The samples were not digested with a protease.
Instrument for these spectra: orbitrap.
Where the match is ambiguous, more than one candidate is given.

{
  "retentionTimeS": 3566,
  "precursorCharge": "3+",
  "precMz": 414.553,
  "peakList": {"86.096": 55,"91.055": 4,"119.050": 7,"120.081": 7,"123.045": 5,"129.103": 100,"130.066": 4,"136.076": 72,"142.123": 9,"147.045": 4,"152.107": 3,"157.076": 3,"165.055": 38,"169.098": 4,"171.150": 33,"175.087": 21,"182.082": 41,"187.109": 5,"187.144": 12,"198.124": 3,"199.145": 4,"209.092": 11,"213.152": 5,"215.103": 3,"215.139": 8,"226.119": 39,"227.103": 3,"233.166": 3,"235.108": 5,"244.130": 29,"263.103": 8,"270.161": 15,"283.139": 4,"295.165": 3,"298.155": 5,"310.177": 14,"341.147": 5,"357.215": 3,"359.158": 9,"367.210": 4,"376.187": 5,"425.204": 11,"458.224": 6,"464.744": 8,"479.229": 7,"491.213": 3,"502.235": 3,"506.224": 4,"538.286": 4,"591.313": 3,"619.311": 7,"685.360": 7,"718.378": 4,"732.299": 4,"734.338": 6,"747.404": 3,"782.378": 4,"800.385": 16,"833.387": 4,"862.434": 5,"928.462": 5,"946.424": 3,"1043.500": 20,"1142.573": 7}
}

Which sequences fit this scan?
VVDKDFLDKY
Assignment confidence: secure

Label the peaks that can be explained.
182.082 (y1); 310.177 (y2); 425.204 (y3); 538.286 (y4); 685.360 (y5); 800.385 (y6); 464.744 (y7^2); 1043.500 (y8); 1142.573 (y9); 199.145 (b2); 782.378 (y6-H2O); 458.224 (b8-NH3^2); 171.150 (a2); 187.109 (internal-VD-CO); 215.103 (internal-VD); 235.108 (internal-DF-CO); 244.130 (internal-DK); 263.103 (internal-DF); 357.215 (internal-LDK); 359.158 (internal-DKD); 376.187 (internal-DFL); 491.213 (internal-DFLD); 506.224 (internal-DKDF); 86.096 (L/I immonium); 120.081 (F immonium); 136.076 (Y immonium)

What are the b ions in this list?
b2.

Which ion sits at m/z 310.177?
The peak at m/z 310.177 is assigned to y2, which represents the last 2 residues (KY), charge 1+.